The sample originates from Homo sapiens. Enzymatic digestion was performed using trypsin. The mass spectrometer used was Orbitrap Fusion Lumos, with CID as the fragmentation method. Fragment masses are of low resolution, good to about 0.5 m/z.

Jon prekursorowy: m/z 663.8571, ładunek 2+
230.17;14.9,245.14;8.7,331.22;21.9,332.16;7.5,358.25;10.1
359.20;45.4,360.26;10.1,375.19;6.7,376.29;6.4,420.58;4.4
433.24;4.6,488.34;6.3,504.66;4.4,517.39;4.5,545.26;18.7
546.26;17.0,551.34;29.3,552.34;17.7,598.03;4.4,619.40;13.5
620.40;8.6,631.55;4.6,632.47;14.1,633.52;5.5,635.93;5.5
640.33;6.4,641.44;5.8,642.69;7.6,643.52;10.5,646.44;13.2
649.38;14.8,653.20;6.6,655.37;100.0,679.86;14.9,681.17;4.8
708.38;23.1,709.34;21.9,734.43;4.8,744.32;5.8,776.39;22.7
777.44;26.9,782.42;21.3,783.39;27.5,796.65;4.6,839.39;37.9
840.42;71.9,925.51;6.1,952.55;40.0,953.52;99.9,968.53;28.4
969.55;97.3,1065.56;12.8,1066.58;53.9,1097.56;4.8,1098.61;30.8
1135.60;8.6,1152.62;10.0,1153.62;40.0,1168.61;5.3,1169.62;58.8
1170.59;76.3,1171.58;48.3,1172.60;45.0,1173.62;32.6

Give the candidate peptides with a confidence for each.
{"[+229.1629]-EWYMIISR": 0.99}

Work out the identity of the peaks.
375.19 [y3] | 488.34 [y4] | 619.40 [y5] | 782.42 [y6] | 968.53 [y7] | 359.20 [b1] | 545.26 [b2] | 708.38 [b3] | 839.39 [b4] | 952.55 [b5] | 1065.56 [b6] | 1152.62 [b7] | 358.25 [y3-NH3] | 331.22 [a1] | 517.39 [a2] | 245.14 [y2-NH3 or y4²⁺] | 360.26 [b1 13C]

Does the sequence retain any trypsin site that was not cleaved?
The peptide contains none.

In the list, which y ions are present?
y3, y4, y5, y6 and y7.

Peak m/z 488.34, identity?
The annotation at m/z 488.34 is y4, which stands for the last 4 residues (IISR), charge 1+.

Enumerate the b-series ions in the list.
b1, b2, b3, b4, b5, b6 and b7.